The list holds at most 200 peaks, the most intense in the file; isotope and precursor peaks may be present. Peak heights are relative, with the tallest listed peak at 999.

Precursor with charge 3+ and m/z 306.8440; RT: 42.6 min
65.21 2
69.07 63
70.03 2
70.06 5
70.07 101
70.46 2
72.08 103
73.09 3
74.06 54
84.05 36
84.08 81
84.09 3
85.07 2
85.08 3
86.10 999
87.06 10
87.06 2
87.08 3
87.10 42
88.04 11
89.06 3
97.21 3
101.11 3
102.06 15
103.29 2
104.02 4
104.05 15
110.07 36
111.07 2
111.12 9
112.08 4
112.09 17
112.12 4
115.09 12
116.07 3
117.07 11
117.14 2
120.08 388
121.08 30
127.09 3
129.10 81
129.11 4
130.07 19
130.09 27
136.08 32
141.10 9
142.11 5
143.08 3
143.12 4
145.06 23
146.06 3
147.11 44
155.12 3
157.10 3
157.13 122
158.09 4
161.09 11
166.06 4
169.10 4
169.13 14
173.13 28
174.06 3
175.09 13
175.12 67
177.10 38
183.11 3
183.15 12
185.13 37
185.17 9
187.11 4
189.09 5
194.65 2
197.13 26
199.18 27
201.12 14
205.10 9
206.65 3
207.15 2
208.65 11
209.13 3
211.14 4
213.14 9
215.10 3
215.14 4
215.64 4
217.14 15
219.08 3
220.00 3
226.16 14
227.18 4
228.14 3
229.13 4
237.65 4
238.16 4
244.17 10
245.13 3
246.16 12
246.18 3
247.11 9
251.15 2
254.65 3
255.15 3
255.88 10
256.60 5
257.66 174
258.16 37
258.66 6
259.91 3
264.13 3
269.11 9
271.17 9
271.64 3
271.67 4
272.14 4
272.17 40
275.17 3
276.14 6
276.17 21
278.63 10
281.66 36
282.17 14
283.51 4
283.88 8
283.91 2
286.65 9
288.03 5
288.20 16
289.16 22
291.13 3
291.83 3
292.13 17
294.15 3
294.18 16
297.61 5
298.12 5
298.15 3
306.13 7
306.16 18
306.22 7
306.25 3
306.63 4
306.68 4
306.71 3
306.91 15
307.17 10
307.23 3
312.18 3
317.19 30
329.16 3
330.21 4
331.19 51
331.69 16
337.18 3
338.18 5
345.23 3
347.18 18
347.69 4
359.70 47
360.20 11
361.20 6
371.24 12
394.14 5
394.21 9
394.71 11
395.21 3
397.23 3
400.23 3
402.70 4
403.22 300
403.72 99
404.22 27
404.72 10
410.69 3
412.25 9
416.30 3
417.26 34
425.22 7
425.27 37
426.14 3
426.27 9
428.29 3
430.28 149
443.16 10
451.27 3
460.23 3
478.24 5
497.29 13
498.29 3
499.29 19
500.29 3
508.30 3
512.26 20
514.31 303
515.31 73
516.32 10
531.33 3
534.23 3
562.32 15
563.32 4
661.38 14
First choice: ISGFPKNR
Estimated confidence: 0.98
PTMs: none
Bond coverage: 7 of 7
Observed mass: 917.510 Da
Order taken from the database: none
Annotated peaks: 175.12 (y1 +R); 289.16 (y2 +N); 417.26 (y3 +K); 209.13 (y3(2+)); 514.31 (y4 +P); 257.66 (y4(2+)); 661.38 (y5 +F); 331.19 (y5(2+)); 359.70 (y6(2+) +G); 403.22 (y7(2+) +S); 201.12 (b2 +IS); 158.09 (y1-NH3); 400.23 (y3-NH3); 497.29 (y4-NH3); 394.21 (y7-H2O(2+)); 394.71 (y7-NH3(2+)); 183.11 (b2-H2O); 173.13 (a2); 117.07 (internal SG-CO); 145.06 (internal SG); 177.10 (internal GF-CO); 205.10 (internal GF); 226.16 (internal PK); 245.13 (internal FP); 292.13 (internal SGF); 70.07 (imm P); 84.08 (imm K-NH3); 86.10 (imm L/I); 87.06 (imm N); 101.11 (imm K); 112.09 (imm R-NH3); 120.08 (imm F); 129.11 (imm R); 85.08 (imm K-NH3 M+1); 121.08 (imm F M+1); 258.16 (y4(2+) M+1); 258.66 (y4(2+) M+2); 331.69 (y5(2+) M+1); 360.20 (y6(2+) M+1); 395.21 (y7-NH3(2+) M+1); 403.72 (y7(2+) M+1); 404.22 (y7(2+) M+2); 404.72 (y7(2+) M+3); 498.29 (y4-NH3 M+1); 515.31 (y4 M+1); 516.32 (y4 M+2)

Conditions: Sampled organism(s): Homo sapiens. Conditions of this sample: material: glioblastoma cell line cells. Fragmentation by HCD.